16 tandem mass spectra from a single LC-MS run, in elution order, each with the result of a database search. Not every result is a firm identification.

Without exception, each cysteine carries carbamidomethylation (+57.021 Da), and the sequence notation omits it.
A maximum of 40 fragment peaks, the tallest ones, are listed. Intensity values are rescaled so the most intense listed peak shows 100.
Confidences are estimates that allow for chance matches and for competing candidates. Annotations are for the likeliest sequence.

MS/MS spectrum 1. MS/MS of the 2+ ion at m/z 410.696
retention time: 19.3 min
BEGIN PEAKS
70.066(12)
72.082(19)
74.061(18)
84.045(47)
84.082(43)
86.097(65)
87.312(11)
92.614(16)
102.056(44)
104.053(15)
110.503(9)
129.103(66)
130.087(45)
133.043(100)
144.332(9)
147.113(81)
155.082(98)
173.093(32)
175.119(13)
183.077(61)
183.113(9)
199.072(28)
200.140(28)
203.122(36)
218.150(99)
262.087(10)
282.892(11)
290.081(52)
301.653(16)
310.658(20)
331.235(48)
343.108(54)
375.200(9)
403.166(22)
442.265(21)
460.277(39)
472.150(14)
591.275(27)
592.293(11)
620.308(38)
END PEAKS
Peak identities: y1 +K = 147.113; y2 +A = 218.150; y3 +L = 331.235; y4 +E = 460.277; y5 +C = 620.308; y5++ = 310.658; y1-H2O = 129.103; y1-NH3 = 130.087; y2-H2O = 200.140; y4-H2O = 442.265; y5-H2O++ = 301.653; b2-H2O = 183.077; b3-H2O = 343.108; b4-H2O = 472.150; a1 = 102.056; a2 = 173.093; internal CE-CO = 262.087; internal CE = 290.081; internal CEL = 403.166; immonium E-H2O = 84.045; immonium K-NH3 = 84.082; immonium L/I = 86.097; immonium C(cam) = 133.043
Hits: {"EACELAK": "99%"}
Species: Sparus aurata

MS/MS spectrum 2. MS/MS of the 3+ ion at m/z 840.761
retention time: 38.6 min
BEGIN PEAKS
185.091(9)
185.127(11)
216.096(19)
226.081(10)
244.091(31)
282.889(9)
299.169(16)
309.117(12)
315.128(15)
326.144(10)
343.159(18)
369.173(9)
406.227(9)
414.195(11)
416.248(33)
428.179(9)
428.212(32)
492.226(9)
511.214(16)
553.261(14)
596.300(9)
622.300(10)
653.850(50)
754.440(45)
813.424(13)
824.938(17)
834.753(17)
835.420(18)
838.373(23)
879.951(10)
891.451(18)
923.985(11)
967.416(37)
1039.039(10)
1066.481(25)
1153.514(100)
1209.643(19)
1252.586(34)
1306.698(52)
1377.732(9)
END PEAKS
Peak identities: y4 = 416.248; y7 +PQL = 754.440; y11 = 1209.643; y12 +P = 1306.698; y12++ = 653.850; y13 +A = 1377.732; y19++ = 923.985; b2 +QS = 216.096; y18-NH3++ = 879.951; b3-H2O = 326.144; b4-NH3 = 428.179; p-H2O+++ = 834.753; internal PPDKD = 553.261
Hits: {"QSQTTQAQAGAAAPPDKDPQLPTAK": "90%"}
Species: Sparus aurata
Probably co-isolated: LANEVSVESESEASTK (2+), giving b2 = 185.127; b3 = 299.169; y4 = 406.227; b4 = 428.212; y6 = 622.300; y8 = 838.373; y9 = 967.416; y10 = 1066.481; y11 = 1153.514; y12 = 1252.586

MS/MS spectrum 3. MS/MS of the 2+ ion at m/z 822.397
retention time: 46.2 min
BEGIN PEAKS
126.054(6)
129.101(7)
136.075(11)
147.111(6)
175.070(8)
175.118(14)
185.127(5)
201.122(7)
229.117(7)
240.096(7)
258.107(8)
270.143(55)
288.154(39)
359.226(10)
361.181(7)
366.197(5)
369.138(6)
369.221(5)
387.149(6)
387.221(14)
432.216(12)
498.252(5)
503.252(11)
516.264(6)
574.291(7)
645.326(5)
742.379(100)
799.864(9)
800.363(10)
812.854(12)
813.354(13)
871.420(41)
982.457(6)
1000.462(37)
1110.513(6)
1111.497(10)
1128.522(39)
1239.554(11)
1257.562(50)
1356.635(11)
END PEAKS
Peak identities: y1 +R = 175.118; y3 +GE = 361.181; y4 +A = 432.216; y5 +A = 503.252; y6 +A = 574.291; y7 +A = 645.326; y8 +P = 742.379; y9 +E = 871.420; y10 +E = 1000.462; y11 +Q = 1128.522; y12 +E = 1257.562; y13 +V = 1356.635; b2 +SS = 175.070; b3 +L = 288.154; b4 +V = 387.221; b5 +E = 516.264; y10-H2O = 982.457; y11-H2O = 1110.513; y11-NH3 = 1111.497; y12-H2O = 1239.554; b3-H2O = 270.143; b5-H2O = 498.252; a4 = 359.226; internal SL = 201.122; internal VE = 229.117; internal EQ-H2O = 240.096; internal EQ = 258.107; internal EQE-H2O = 369.138; internal EQE = 387.149
Hits: {"SSLVEQEEPAAAAGER": "99%"}
Species: Sparus aurata

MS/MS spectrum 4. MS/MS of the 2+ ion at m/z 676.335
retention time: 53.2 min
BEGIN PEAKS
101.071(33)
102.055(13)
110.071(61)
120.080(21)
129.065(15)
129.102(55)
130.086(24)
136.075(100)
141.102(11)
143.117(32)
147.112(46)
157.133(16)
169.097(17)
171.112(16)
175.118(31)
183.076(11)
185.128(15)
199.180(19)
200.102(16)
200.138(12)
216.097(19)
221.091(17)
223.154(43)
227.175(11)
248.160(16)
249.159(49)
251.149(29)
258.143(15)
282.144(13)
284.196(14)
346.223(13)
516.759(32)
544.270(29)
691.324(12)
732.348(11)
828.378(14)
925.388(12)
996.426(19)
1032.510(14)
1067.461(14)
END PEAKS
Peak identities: y1 +K = 147.112; y9 = 925.388; y10 +A = 996.426; y11 +A = 1067.461; b2 +GI = 171.112; b3 +L = 284.196; y1-H2O = 129.102; y1-NH3 = 130.086; y2-H2O = 200.138; a2 = 143.117; immonium E = 102.055
Hits: {"GILAADESTGSMAK with an M+1 precursor": "75%"}

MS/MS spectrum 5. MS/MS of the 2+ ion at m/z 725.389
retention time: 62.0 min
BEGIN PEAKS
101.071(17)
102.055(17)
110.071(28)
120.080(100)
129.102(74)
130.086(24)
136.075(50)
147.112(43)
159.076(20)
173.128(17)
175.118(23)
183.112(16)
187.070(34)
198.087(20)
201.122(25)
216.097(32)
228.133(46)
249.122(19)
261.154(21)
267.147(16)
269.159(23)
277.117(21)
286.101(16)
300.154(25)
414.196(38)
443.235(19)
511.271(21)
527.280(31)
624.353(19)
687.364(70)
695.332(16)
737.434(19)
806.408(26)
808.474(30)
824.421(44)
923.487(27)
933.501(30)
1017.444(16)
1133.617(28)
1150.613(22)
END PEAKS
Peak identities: y1 +K = 147.112; y2 +N = 261.154; y6 = 687.364; y7 +H = 824.421; y8 +V = 923.487; y10 +NL = 1150.613; b2 +DA = 187.070; b3 +L = 300.154; b4 +N = 414.196; b5 +L = 527.280; y1-H2O = 129.102; y1-NH3 = 130.086; y7-H2O = 806.408; a2 = 159.076; internal VT-CO = 173.128; internal VT-H2O = 183.112; internal TN-H2O = 198.087; internal VT = 201.122; internal TN = 216.097; internal LN = 228.133; immonium E = 102.055; immonium H = 110.071
Hits: {"DALNLVHPEVTNK": "99%"}
Species: Sparus aurata

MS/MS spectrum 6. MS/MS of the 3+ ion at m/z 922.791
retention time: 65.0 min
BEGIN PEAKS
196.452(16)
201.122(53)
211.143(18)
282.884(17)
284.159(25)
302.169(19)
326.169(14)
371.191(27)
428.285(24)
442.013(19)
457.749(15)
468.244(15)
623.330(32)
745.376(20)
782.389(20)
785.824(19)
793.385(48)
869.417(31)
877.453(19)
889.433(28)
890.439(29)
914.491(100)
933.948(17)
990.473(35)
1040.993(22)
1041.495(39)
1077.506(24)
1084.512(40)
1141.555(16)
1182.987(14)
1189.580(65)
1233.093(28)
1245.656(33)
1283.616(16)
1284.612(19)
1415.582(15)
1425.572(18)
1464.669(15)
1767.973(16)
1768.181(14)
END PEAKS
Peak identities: y10 = 914.491; y10++ = 457.749; y13 +PPH = 1245.656; y13++ = 623.330; y17++ = 782.389; y19++ +SS = 869.417; y21++ +NQ = 990.473; y22++ +T = 1040.993; y23++ +S = 1084.512; y25++ +PL = 1189.580; y26++ +S = 1233.093; y27++ +T = 1283.616; b2 +SL = 201.122; b3 +T = 302.169; b3-H2O = 284.159; b4-H2O = 371.191; b5-H2O = 468.244; internal PL = 211.143; y22++ iso1 = 1041.495
Hits: {"SLTSPLSTNQSSSSGSPPHPPAGSGSTLK": "90%"}
Species: Sparus aurata

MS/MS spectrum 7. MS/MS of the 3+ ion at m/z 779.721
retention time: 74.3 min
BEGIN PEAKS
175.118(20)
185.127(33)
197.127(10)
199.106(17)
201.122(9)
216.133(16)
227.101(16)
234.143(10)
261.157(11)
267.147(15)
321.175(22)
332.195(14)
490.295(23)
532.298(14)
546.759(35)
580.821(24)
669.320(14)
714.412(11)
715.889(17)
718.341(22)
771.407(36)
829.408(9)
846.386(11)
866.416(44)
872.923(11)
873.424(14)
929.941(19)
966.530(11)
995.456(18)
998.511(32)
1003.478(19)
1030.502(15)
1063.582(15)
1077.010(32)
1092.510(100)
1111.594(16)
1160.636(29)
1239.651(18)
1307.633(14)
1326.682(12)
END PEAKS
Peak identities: y1 +R = 175.118; y4 +LTT = 490.295; y8 = 866.416; y9 +E = 995.456; y10 +P = 1092.510; y10++ = 546.759; y12 +SK = 1307.633; y15++ +HNV = 829.408; y16++ +S = 872.923; y17++ +N = 929.941; y18++ +F = 1003.478; y18+++ = 669.320; y19++ +F = 1077.010; y19+++ = 718.341; b2 +AI = 185.127; b3 +F = 332.195; b9 = 1030.502; internal PE-CO = 199.106; internal SK = 216.133; internal PE = 227.101; internal IF = 261.157; y16++ iso1 = 873.424
Hits: {"AIFFNSHNVSKPESSSDLTTR": "99%"}
Species: Sparus aurata

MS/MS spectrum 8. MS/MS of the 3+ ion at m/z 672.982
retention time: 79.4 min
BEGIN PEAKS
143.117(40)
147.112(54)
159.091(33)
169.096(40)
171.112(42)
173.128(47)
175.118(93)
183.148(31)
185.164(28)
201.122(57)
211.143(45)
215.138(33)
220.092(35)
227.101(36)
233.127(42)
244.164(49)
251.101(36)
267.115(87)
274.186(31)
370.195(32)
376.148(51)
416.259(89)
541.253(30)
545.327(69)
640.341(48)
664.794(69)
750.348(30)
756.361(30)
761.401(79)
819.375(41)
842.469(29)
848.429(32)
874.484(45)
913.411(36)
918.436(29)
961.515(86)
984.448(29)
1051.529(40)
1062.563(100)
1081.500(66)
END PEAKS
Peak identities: y1 +R = 175.118; y2 +V = 274.186; y6 = 756.361; y11++ = 664.794; b2 +LP = 211.143; a2 = 183.148
Hits: {"LPYDVTPEQAM(+15.99)SHEEVR": "90%"}
Species: Sparus aurata
Probably co-isolated: GLITSISEPVTTK (2+), giving y1 = 147.112; b2 = 171.112; y5 = 545.327; y7 = 761.401; y8 = 874.484; y9 = 961.515; y10 = 1062.563

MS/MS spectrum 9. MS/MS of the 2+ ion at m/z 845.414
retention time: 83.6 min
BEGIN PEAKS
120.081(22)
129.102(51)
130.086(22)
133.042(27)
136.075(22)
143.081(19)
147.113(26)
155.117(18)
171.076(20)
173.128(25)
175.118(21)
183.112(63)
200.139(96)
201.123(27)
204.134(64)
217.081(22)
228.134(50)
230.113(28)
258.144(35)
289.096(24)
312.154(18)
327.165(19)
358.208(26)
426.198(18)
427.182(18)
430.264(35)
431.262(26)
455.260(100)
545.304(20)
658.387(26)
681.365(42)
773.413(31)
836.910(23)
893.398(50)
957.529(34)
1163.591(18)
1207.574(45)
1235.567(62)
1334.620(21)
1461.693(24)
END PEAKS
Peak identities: y1 +K = 147.113; y2 +G = 204.134; y4 +NI = 431.262; y5 +N = 545.304; y6 +L = 658.387; y7 +D = 773.413; y9 +LA = 957.529; y13 = 1461.693; b2 +QV = 228.134; y1-H2O = 129.102; y1-NH3 = 130.086; b3-NH3 = 312.154; b4-H2O = 426.198; b4-NH3 = 427.182; a2 = 200.139; internal LNNI = 455.260; immonium C(cam) = 133.042
Hits: {"QVTDCQLADLNNIGK with an M+1 precursor": "90%"}

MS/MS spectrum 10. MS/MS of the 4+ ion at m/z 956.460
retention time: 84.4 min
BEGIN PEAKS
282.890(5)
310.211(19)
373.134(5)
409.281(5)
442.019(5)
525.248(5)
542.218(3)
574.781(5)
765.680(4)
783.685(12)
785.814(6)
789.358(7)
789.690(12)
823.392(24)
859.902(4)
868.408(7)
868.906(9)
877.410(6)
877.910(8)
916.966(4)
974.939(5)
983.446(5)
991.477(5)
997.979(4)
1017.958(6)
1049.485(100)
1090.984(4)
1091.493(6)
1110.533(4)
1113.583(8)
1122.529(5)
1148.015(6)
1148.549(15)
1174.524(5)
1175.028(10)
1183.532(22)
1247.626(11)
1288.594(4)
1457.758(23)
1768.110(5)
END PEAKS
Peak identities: y7 = 823.392; y9 +PE = 1049.485; y9++ = 525.248; y10 +V = 1148.549; y10++ = 574.781; y11 +V = 1247.626; y13 +PI = 1457.758; b3 +ENE = 373.134; b10 = 1110.533; b16++ = 877.410; b18++ +PD = 983.446; b20++ +SQ = 1090.984; b21++ +N = 1148.015; b21+++ = 765.680; b22++ +A = 1183.532; b22+++ = 789.358; b24++ +PI = 1288.594; b16-H2O++ = 868.408; b18-NH3++ = 974.939; b19-H2O++ = 1017.958; b22-H2O++ = 1174.524; b22-NH3++ = 1175.028; internal PIV = 310.211; internal PIVV = 409.281; internal PDSQN = 542.218; b22+++ iso1 = 789.690; b16-H2O++ iso1 = 868.906; b16++ iso1 = 877.910; b20++ iso1 = 1091.493
Hits: {"ENEPVAPVHHPQTETSPDSQNAPIVVPEPSYSVDR": "90%"}
Species: Sparus aurata

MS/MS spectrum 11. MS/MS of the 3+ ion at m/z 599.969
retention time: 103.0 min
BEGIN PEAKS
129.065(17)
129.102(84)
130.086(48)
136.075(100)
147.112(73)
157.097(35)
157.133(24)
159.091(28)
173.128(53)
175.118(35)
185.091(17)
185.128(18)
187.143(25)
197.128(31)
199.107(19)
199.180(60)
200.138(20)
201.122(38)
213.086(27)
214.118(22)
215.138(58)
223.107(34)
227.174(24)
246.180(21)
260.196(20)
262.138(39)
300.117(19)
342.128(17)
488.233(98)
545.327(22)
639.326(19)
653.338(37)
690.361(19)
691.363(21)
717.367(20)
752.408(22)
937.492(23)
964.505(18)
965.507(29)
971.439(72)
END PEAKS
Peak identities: y1 +K = 147.112; y2 +D = 262.138; y4 +PE = 488.233; b2 +LS = 201.122; y1-H2O = 129.102; y1-NH3 = 130.086; a2 = 173.128; internal PED = 342.128; immonium W = 159.091
Hits: {"LSQAFNHWLNVPEDK": "90%"}
Species: Sparus aurata

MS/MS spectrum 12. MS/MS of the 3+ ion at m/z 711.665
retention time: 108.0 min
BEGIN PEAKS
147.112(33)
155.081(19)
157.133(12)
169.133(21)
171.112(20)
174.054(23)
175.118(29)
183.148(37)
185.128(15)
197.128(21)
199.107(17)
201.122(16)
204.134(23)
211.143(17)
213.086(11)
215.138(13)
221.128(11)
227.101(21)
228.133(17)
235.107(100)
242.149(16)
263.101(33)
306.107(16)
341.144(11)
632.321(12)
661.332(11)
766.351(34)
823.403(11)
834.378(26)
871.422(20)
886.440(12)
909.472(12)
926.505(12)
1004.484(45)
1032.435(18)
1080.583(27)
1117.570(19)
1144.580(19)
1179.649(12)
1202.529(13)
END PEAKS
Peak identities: y1 +K = 147.112; y2 +G = 204.134; y9 = 1032.435; y11 +GI = 1202.529; y14++ +TEV = 766.351; y16++ +PI = 871.422; b2 +DF = 263.101; a2 = 235.107
Hits: {"DFEPITEVGIHQDDFGEGK": "90%"}
Species: Sparus aurata

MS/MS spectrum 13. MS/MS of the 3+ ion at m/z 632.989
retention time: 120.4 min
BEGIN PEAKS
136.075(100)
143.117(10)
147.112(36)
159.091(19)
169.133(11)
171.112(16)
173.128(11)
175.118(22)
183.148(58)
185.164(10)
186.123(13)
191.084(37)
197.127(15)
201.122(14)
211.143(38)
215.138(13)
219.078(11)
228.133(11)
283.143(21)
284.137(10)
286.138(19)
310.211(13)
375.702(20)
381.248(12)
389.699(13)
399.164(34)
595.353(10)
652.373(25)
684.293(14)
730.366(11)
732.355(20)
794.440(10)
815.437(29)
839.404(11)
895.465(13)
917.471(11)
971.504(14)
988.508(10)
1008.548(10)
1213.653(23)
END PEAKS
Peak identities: y1 +K = 147.112; y6 = 732.355; y8 +GK = 917.471; y9 +A = 988.508; b2 +M(+15.99)A = 219.078; a2 = 191.084; internal PIV = 310.211; internal APIV = 381.248; immonium Y = 136.075
Hits: {"M(+15.99)APIVAFYAGKPDMLEK": "90%"}
Species: Sparus aurata

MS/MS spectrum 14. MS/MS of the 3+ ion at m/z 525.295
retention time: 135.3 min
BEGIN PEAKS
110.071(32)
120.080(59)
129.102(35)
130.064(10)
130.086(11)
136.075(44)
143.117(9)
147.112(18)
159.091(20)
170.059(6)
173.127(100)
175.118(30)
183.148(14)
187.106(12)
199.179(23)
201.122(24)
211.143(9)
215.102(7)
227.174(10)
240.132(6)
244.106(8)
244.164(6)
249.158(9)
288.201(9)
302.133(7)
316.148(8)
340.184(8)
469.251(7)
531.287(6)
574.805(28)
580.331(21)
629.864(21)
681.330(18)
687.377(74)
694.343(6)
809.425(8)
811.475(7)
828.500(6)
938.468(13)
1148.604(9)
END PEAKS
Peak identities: y1 +R = 175.118; y7 = 828.500; y10++ +SMI = 580.331; y11++ +V = 629.864; y12++ +D = 687.377; b2 +TV = 201.122; b3 +D = 316.148; y7-NH3 = 811.475; a2 = 173.127; internal DVS = 302.133
Hits: {"TVDVSMILAEAIRR": "90%"}
Species: Sparus aurata

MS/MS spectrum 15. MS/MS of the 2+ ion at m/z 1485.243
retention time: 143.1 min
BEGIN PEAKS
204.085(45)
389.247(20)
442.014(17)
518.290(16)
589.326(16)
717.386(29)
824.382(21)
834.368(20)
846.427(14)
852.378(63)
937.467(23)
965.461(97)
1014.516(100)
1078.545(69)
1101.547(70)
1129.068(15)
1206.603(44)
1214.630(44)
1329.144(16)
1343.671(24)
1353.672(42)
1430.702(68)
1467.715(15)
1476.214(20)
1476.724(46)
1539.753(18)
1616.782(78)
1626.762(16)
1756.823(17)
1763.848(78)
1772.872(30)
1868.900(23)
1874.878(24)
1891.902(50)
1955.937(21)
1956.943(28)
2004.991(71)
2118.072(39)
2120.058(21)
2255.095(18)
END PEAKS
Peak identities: y3 +LTR = 389.247; y4 +E = 518.290; y5 +A = 589.326; y6 +Q = 717.386; y7 +E = 846.427; y9 +PA = 1014.516; y10 +S = 1101.547; y11 +L = 1214.630; y12 +E = 1343.671; y13 +S = 1430.702; y14 +W = 1616.782; y15 +F = 1763.848; y16 +Q = 1891.902; y17 +L = 2004.991; y18 +L = 2118.072; b8 = 852.378; b9 +L = 965.461; b10 +L = 1078.545; b11 +Q = 1206.603; b12 +F = 1353.672; b13 +W = 1539.753; b16 +SEL = 1868.900; b17 +S = 1955.937; y16-NH3 = 1874.878; b8-H2O = 834.368; a8 = 824.382; a9 = 937.467; p-H2O++ = 1476.214; p-NH3++ = 1476.724; b17 iso1 = 1956.943
Hits: {"LAEADQSHLLQFWSELSPAEQAELTR": "99%"}
Species: Sparus aurata

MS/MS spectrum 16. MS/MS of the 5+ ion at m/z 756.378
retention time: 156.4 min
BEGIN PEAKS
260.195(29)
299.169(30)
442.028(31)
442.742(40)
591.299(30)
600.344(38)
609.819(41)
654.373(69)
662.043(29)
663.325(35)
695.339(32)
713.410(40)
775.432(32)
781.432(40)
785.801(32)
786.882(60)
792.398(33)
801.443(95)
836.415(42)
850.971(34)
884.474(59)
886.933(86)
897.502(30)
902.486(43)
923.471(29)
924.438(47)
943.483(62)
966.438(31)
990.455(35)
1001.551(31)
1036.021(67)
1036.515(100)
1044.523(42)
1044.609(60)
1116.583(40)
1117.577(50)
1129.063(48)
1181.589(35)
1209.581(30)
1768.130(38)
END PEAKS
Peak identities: y2 +LK = 260.195; y6 = 775.432; y9 +PDG = 1044.523; y10 +H = 1181.589; y10++ = 591.299; y13++ +YLD = 786.882; y14++ +V = 836.415; y15++ +T = 886.933; y16++ +I = 943.483; y18++ +GQ = 1036.021; b6 = 654.373; b7 +F = 801.443; b8 +T = 902.486; b9 +V = 1001.551; b10 +D = 1116.583; b8-H2O = 884.474; b8-H2O++ = 442.742; internal GQI = 299.169; y18++ iso1 = 1036.515; b10 iso1 = 1117.577
Hits: {"VMRPAVFTVDTFSAGQGQITVYLDHPDGTREELK": "90%"}
Species: Sparus aurata

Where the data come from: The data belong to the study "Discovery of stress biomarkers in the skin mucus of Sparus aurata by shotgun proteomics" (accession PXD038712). In terms of species, the sample is from Sparus aurata. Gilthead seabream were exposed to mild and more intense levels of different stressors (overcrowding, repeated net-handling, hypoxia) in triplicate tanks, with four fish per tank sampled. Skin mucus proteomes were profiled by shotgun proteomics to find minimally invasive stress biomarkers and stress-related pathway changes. Sample details: material: skin mucus; treatment: hypoxia. The digest was prepared with trypsin. Acquisition was done on Q Exactive.